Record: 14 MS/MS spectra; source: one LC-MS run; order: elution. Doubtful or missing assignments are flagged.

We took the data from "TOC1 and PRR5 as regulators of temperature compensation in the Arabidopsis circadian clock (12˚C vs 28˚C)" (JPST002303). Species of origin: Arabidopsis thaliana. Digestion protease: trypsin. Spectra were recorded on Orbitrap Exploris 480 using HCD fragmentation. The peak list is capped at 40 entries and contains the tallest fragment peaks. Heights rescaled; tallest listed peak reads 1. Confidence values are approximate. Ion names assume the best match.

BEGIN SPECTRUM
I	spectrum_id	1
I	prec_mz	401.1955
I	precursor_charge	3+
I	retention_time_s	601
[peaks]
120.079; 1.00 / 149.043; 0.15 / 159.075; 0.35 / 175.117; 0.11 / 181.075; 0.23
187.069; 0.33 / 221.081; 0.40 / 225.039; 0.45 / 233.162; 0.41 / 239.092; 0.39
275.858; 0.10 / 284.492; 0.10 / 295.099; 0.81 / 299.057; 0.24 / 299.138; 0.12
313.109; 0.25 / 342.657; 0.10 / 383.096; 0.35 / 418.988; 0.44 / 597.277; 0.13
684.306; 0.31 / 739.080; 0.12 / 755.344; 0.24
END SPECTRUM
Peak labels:
  175.12 y(1) +R
  597.28 y(6)
  299.14 y(6)^2+
  684.31 y(7) +S
  342.66 y(7)^2+
  755.34 y(8) +A
  233.16 a(2)
  120.08 Imm-F
Rank 1: FIDAASNGGHGR
How sure: high
Molecular formula: C50H76N18O17; Order taken from the database: F1-A4, N7-G11

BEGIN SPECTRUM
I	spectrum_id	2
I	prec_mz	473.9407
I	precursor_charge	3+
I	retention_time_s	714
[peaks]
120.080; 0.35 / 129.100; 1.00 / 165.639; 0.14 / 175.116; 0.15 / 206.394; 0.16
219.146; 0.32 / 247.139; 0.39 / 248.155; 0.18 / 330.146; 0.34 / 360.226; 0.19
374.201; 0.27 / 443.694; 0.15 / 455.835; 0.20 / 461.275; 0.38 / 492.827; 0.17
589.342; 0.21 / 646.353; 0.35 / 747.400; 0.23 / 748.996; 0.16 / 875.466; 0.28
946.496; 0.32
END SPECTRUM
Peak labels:
  175.12 y(1) +R
  360.23 y(3) +GK
  461.28 y(4) +T
  589.34 y(5) +Q
  646.35 y(6) +G
  747.40 y(7) +T
  374.20 y(7)^2+
  875.47 y(9) +GA
  946.50 y(10) +A
  120.08 Imm-F
Rank 1: KVFVAGATGQTGKR
How sure: very high
Molecular formula: C62H106N20O18; Order taken from the database: K1-V4, G6-A7, G12-K13

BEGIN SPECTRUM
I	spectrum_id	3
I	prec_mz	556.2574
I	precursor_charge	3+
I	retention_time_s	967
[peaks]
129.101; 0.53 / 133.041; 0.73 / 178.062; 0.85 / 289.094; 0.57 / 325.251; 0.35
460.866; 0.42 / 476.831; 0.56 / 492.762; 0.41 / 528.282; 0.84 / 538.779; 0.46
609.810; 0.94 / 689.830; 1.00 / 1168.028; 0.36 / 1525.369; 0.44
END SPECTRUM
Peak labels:
  492.76 y(9)^2+
  528.28 y(10)^2+ +A
  609.81 y(11)^2+ +Y
  689.83 y(12)^2+ +C[Carbamidomethyl]
  289.09 b(2) +C[Carbamidomethyl]Q
  133.04 a(1)
Rank 1: C[Carbamidomethyl]QC[Carbamidomethyl]YASLTTHGGRR
How sure: high
Molecular formula: C66H107N25O22S2; Order taken from the database: C1-Q2, S6-R14

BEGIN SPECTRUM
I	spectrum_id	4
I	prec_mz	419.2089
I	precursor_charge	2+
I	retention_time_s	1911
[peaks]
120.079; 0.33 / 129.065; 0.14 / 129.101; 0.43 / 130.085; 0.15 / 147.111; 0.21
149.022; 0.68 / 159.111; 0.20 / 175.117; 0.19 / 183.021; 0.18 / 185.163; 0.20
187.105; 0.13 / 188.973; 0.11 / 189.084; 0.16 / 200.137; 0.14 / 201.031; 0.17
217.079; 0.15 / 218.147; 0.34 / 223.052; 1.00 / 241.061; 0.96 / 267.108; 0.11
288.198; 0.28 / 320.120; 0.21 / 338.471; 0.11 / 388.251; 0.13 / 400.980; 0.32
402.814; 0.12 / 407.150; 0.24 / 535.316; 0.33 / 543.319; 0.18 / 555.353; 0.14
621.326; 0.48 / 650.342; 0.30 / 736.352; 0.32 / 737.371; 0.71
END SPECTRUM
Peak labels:
  175.12 y(1) +R
  288.20 y(2) +L
  621.33 y(5) +GFE
  736.35 y(6) +D
  217.08 b(2) +TD
  189.08 a(2)
  120.08 Imm-F
Rank 1: TDGFELR
How sure: low

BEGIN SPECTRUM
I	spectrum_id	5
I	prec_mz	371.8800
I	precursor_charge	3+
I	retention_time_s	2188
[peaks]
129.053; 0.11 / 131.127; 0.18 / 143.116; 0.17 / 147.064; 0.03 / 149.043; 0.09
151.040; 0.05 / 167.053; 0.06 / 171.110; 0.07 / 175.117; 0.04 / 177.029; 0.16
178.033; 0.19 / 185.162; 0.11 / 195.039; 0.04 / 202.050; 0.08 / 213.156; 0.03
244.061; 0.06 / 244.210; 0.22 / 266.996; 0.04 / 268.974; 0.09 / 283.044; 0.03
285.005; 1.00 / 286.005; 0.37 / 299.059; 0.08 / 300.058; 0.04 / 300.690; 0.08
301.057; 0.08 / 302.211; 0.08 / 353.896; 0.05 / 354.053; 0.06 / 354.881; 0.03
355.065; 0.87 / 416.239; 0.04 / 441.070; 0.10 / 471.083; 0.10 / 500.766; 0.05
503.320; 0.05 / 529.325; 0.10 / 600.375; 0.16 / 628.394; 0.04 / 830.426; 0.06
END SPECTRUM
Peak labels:
  175.12 y(1) +R
  503.32 y(4) +SKL
  600.38 y(5) +P
  300.69 y(5)^2+
  830.43 y(7) +DD
  500.77 y(9)^2+ +GL
  171.11 b(2) +LG
  143.12 a(2)
Rank 1: LGLDDPSKLR
How sure: high
Molecular formula: C48H84N14O16; Order taken from the database: S7-L9

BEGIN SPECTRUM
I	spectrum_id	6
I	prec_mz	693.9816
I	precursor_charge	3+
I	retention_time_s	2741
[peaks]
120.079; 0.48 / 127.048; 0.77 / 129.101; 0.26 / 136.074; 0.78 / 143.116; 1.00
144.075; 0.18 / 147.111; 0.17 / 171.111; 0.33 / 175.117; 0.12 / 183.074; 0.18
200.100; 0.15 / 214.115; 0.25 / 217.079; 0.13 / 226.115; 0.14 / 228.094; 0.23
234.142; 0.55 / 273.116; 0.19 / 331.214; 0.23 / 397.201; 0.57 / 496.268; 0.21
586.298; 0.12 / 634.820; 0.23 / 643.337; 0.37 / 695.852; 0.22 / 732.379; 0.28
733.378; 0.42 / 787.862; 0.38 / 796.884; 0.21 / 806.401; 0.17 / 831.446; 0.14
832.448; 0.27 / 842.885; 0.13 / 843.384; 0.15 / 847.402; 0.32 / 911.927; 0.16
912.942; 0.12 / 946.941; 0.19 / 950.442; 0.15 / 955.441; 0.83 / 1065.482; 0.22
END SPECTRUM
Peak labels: no ion series assigned
Rank 1: no confident match

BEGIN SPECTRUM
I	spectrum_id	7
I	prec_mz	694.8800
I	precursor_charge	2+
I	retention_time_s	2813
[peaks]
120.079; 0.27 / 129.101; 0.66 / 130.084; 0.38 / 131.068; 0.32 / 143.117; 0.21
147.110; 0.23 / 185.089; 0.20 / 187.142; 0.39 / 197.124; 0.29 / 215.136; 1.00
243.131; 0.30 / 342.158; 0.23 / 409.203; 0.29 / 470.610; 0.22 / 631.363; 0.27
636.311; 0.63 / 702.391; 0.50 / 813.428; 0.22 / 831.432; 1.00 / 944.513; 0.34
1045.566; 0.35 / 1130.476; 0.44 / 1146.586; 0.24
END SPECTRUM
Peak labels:
  147.11 y(1) +K
  631.36 y(5)
  702.39 y(6) +A
  831.43 y(7) +E
  944.51 y(8) +L
  1045.57 y(9) +T
  243.13 b(2) +EL
  129.10 y(1)-18
  130.08 y(1)-17
  813.43 y(7)-18
  215.14 a(2)
Rank 1: ELTTLEAAAWRK
How sure: very high
Molecular formula: C62H101N17O19; Order taken from the database: E1-L2, A8-R11

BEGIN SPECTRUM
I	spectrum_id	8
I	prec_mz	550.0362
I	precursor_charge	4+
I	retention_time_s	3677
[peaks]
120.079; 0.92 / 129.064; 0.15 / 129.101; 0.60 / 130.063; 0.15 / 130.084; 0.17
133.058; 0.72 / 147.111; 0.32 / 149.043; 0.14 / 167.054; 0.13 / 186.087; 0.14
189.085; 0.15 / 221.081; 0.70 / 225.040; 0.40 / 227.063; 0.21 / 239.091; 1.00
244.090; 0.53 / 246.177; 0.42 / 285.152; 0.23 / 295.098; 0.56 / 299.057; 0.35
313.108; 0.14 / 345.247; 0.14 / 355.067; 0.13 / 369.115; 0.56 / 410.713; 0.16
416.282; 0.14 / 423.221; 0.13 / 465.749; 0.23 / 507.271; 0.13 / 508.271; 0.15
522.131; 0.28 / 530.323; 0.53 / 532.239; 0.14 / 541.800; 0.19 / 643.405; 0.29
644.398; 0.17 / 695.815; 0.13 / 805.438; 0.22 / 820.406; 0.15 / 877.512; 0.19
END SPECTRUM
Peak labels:
  147.11 y(1) +K
  246.18 y(2) +V
  345.25 y(3) +V
  416.28 y(4) +A
  530.32 y(5) +N
  643.41 y(6) +L
  244.09 b(2) +DQ
  129.10 y(1)-18
  130.08 y(1)-17
  227.06 b(2)-17
  285.15 internal-NAV
  120.08 Imm-F
Rank 1: DQQTDPAKIHDASFLNAVVK
How sure: high
Molecular formula: C96H153N27O32; Order taken from the database: D1-Q2, Q3-F14

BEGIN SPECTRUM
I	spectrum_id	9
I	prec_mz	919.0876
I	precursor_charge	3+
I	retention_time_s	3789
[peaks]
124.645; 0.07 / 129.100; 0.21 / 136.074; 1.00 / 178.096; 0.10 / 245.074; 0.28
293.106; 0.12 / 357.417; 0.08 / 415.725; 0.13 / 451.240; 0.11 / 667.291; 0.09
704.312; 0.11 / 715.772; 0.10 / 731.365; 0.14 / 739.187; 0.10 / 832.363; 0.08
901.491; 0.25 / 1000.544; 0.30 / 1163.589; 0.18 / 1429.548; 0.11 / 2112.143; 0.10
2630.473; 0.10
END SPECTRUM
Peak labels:
  1429.55 y(12)
  731.37 b(7)
  415.73 b(8)^2+ +V
  901.49 b(9) +A
  451.24 b(9)^2+
  1000.54 b(10) +V
  1163.59 b(11) +Y
  245.07 y(2)-18
  704.31 internal-PEDKYA
  136.07 Imm-Y
Rank 1: KFGGNQVVAVYYPEDKYAQGDYED
How sure: low

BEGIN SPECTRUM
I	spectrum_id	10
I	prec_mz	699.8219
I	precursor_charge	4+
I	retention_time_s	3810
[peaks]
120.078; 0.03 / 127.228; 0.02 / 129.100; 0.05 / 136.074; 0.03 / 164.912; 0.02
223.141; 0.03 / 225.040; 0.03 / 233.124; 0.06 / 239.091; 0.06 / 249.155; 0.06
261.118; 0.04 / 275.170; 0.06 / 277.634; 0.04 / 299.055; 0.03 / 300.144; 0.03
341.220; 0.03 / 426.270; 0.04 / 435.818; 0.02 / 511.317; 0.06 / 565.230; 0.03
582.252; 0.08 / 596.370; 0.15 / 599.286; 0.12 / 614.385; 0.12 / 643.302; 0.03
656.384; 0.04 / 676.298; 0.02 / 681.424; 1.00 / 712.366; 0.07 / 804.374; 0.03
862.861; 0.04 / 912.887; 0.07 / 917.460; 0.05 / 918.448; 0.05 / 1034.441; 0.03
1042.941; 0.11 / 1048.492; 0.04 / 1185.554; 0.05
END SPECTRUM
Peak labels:
  804.37 y(6)
  917.46 y(7) +I
  1048.49 y(8) +M
  1185.55 y(9) +H
  912.89 y(14)^2+
  1042.94 y(16)^2+ +PY
  599.29 b(5)
  300.14 b(5)^2+
  712.37 b(6) +I
  1034.44 y(16)-17^2+
  120.08 b(2)-18^2+
  582.25 b(5)-17
  136.07 Imm-Y
Rank 1: KQNNNIPYTDEMYHMIKEENER
How sure: high
Molecular formula: C118H182N34O41S2; Order taken from the database: K1-N5, P7-Y8, T9-Y13, K17-R22

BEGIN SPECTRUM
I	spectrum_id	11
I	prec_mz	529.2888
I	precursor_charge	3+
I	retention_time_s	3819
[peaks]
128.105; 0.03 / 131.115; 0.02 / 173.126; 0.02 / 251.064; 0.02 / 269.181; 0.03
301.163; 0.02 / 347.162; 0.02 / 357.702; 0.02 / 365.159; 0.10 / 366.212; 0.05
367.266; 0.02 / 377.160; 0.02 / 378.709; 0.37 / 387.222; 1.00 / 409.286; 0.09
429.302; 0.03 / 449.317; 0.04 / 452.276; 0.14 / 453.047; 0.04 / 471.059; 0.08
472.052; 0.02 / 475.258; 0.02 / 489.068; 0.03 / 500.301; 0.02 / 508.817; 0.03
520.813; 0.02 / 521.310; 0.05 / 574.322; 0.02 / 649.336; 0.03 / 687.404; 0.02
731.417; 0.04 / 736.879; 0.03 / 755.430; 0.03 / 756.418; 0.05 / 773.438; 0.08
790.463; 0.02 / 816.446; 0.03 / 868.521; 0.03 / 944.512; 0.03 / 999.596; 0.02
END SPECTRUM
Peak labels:
  347.16 y(3) +GDR
  475.26 y(4) +K
  574.32 y(5) +V
  687.40 y(6) +L
  816.45 y(7) +E
  944.51 y(8) +Q
  736.88 y(13)^2+
  649.34 y(11)-17^2+
  173.13 a(2)
Rank 1: LSAQELQELVKGDR
How sure: high
Molecular formula: C67H116N20O24; Order taken from the database: S2-L6, G12-R14

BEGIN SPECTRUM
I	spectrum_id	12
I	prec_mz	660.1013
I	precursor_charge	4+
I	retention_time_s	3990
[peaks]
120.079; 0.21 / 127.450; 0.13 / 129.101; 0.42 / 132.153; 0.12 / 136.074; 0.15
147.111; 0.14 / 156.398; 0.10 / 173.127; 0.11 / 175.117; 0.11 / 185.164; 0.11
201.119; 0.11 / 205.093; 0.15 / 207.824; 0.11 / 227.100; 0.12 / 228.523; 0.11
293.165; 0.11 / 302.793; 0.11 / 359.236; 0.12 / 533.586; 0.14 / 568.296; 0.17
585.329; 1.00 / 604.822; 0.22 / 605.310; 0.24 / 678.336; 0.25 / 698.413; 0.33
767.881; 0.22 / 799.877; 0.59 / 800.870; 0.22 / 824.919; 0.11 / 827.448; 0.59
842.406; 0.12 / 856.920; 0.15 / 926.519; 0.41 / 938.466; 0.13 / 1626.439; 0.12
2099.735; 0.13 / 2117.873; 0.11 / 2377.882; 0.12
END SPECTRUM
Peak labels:
  175.12 y(1) +R
  359.24 y(3) +IA
  585.33 y(5) +PE
  293.17 y(5)^2+
  698.41 y(6) +L
  827.45 y(7) +E
  926.52 y(8) +V
  604.82 b(11)^2+
  678.34 b(12)^2+ +M[Oxidation]
  799.88 b(14)^2+ +QD
  533.59 b(14)^3+
  568.30 y(5)-17
  227.10 internal-PE
Rank 1: GIM[Oxidation]KPRPVSPEM[Oxidation]QDIVELPEIAR
How sure: high
Molecular formula: C114H193N31O36S2; Order taken from the database: G1-E11, Q13-D14, P19-E20, I21-A22

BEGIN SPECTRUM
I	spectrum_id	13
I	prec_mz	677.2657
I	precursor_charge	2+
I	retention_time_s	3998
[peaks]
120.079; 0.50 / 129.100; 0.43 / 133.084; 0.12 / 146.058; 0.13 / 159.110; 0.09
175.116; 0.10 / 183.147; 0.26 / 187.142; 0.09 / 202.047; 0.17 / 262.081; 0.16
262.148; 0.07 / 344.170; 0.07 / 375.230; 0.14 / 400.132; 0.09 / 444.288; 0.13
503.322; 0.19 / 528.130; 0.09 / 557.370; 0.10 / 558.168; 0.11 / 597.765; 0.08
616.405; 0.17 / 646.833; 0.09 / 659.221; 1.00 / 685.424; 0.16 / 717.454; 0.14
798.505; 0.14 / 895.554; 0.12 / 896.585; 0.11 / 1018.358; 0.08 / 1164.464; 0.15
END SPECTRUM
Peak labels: no ion series assigned
Rank 1: not identified

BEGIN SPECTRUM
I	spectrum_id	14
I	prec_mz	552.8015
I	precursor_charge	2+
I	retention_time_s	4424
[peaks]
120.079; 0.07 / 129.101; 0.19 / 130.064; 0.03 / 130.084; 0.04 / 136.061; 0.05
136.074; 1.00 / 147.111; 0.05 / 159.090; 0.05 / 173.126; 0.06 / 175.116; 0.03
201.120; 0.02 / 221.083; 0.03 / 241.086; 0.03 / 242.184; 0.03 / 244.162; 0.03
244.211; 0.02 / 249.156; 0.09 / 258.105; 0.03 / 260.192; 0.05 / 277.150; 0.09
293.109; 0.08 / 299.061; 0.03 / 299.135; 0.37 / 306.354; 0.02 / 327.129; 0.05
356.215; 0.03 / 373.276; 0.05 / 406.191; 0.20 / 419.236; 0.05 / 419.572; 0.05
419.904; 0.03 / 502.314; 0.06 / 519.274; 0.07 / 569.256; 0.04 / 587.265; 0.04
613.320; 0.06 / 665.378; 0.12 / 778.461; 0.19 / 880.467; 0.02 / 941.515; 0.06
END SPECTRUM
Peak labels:
  147.11 y(1) +K
  260.19 y(2) +L
  373.28 y(3) +L
  502.31 y(4) +E
  665.38 y(5) +Y
  778.46 y(6) +I
  941.52 y(7) +Y
  327.13 b(2) +YY
  129.10 y(1)-18
  130.08 y(1)-17
  242.18 y(2)-18
  299.14 a(2)
  249.16 internal-YI-28
  277.15 internal-YI
  293.11 internal-YE
  356.22 internal-ELL
  406.19 internal-IYE
  519.27 internal-IYEL
  569.26 internal-YIYE
  136.07 Imm-Y
Rank 1: YYIYELLK
How sure: very high
Molecular formula: C56H81N9O14; Order taken from the database: none